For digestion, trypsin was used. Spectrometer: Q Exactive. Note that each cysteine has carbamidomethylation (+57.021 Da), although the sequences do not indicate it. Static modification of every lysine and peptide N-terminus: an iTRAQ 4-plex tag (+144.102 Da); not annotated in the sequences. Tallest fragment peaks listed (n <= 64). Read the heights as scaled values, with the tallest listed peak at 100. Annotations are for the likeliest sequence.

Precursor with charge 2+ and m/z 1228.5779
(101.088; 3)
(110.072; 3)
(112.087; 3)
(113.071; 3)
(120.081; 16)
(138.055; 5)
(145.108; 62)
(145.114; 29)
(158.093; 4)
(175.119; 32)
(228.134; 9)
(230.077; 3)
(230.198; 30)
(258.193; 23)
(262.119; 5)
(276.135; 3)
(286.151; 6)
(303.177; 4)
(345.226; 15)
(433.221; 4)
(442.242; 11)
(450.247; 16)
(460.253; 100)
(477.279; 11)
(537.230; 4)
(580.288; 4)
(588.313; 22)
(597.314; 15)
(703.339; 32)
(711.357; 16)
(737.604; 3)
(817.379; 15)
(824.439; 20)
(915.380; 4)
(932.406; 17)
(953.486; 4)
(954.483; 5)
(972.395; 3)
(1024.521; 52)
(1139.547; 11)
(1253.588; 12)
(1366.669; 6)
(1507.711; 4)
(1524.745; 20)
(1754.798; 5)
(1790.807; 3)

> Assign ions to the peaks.
  175.119 y1
  303.177 y2
  450.247 y3
  597.314 y4
  711.357 y5
  824.439 y6
  953.486 y7
  1024.521 y8
  1139.547 y9
  1253.588 y10
  1366.669 y11
  1524.745 y13
  258.193 b1
  345.226 b2
  460.253 b3
  588.313 b4
  703.339 b5
  817.379 b6
  932.406 b7
  158.093 y1-NH3
  286.151 y2-NH3
  433.221 y3-NH3
  580.288 y4-NH3
  1507.711 y13-NH3
  442.242 b3-H2O
  915.380 b7-NH3
  972.395 b8-NH3
  230.198 a1
  228.134 LN internal
  230.077 DN internal
  262.119 NF internal
  276.135 FQ internal
  112.087 imm R-NH3
  120.081 imm F
  145.108 intact tag

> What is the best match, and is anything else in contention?
ISDQDNDGTLNDAELNFFQR, probability 0.99

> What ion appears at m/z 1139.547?
The peak at m/z 1139.547 belongs to y9, i.e. the last 9 residues (DAELNFFQR), charge 1+.